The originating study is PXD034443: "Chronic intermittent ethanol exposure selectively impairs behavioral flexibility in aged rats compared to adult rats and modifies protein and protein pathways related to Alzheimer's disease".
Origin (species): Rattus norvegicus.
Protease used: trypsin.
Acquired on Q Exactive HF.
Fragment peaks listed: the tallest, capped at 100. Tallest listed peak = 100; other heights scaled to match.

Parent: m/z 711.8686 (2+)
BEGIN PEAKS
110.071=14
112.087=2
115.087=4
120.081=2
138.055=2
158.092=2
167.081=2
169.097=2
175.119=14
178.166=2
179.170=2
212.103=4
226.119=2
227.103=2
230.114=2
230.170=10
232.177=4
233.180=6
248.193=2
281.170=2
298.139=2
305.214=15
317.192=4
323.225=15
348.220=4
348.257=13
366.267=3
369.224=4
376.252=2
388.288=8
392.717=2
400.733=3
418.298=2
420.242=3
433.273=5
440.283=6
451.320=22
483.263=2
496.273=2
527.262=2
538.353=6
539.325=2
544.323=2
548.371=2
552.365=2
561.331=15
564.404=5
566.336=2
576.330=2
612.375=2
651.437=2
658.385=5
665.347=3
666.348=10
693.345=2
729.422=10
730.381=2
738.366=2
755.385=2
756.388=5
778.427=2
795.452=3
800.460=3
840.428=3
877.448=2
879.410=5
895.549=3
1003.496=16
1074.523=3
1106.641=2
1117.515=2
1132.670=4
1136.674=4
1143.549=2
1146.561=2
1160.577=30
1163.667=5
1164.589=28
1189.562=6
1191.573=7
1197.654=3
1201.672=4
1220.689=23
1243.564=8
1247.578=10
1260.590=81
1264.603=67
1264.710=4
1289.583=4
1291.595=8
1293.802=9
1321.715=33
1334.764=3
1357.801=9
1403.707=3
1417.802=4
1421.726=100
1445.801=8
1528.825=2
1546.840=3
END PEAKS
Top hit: (+304.21)-DSWGEIQQR
ID confidence: 90%
Theoretical neutral mass: 1421.7224 Da; Precursor mass error: +0.2 ppm; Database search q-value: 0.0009; From protein: Brefeldin A-inhibited guanine nucleotide-exchange protein 2 (Arfgef2, Q7TSU1); Residues: 1684-1692; Taxon: Rattus norvegicus
Marked peaks: y8 at 1003.496; whole tag at 305.214; y1 at 175.119; b5 at 879.410; a3 at 665.347; b1 at 420.242; y4 at 544.323; y1-NH3 at 158.092; imm. R-NH3 at 112.087; b3 at 693.345; y6 at 730.381